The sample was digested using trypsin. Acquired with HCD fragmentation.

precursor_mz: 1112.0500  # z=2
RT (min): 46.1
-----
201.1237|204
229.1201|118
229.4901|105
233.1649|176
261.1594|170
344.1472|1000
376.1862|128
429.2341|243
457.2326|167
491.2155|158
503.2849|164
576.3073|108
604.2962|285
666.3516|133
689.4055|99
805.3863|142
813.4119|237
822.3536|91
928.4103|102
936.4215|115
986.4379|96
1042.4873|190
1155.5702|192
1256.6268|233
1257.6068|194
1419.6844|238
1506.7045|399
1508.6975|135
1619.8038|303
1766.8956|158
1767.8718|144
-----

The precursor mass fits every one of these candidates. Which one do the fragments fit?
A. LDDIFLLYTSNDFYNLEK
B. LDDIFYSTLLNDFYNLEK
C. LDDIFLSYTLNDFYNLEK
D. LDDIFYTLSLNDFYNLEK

Chosen: C (LDDIFLSYTLNDFYNLEK).

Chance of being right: 0.99
Ion assignments:
m/z 201.12: a2+
m/z 229.12: b2+
m/z 233.16: internal-IF-CO
m/z 261.16: internal-IF
m/z 344.15: b3+
m/z 376.19: internal-DIF
m/z 429.23: a4+
m/z 457.23: b4+
m/z 491.22: internal-DDIF
m/z 503.28: y4+
m/z 576.31: a5+
m/z 604.30: b5+
m/z 666.35: y5+
m/z 813.41: y6+
m/z 1042.49: y8+
m/z 1155.57: y9+
m/z 1256.63: y10+
m/z 1419.68: y11+
m/z 1506.70: y12+
m/z 1619.80: y13+
m/z 1766.90: y14+